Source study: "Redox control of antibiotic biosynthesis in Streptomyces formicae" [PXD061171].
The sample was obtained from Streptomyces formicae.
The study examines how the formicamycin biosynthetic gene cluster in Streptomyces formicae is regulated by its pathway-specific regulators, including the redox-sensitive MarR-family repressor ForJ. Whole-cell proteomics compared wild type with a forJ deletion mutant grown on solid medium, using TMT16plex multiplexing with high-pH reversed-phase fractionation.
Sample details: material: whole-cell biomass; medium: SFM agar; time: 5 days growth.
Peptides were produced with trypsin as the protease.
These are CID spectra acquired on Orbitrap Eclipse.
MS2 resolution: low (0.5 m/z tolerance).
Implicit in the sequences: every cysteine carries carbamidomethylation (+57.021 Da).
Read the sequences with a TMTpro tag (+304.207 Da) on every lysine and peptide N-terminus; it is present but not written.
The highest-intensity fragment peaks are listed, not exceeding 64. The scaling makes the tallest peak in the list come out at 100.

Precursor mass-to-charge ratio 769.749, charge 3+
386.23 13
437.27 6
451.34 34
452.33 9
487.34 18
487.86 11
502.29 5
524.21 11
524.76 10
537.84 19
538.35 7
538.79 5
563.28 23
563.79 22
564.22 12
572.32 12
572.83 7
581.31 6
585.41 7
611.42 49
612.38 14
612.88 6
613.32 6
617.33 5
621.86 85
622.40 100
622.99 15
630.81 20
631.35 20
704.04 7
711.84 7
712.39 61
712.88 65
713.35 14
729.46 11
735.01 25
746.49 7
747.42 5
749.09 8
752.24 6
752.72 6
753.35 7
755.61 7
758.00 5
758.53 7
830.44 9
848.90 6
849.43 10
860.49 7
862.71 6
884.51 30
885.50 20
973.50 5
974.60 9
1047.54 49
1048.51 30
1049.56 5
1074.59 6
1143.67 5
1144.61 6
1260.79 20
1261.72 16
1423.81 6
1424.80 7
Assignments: 386.23 -> y3 2+; 451.34 -> y1; 452.33 -> y1 M+1; 487.34 -> b6 2+; 524.21 -> y5 2+; 537.84 -> b7 2+; 572.32 -> b8-H2O 2+; 581.31 -> b8 2+; 611.42 -> y2; 612.38 -> y2 M+1; 617.33 -> y7 2+; 621.86 -> b9-H2O 2+; 631.35 -> b9 2+; 712.88 -> b10 2+; 729.46 -> b4-NH3; 746.49 -> b4; 753.35 -> y3-H2O; 849.43 -> b12 2+; 860.49 -> b5; 884.51 -> y4; 885.50 -> y4 M+1; 973.50 -> b6; 1047.54 -> y5; 1048.51 -> y5 M+1; 1074.59 -> b7; 1143.67 -> b8-H2O; 1144.61 -> b8-NH3; 1260.79 -> b9; 1261.72 -> b9 M+1; 1423.81 -> b10
ID: VQDVNLTSVYLCCK [99%]
PTMs: only the fixed ones; Formula: C88[13C]14H169N21[15N]4O30S2; Monoisotopic mass: 2306.2260 Da; Matched intensity: 56%; Stretches of unproven order: V1-V4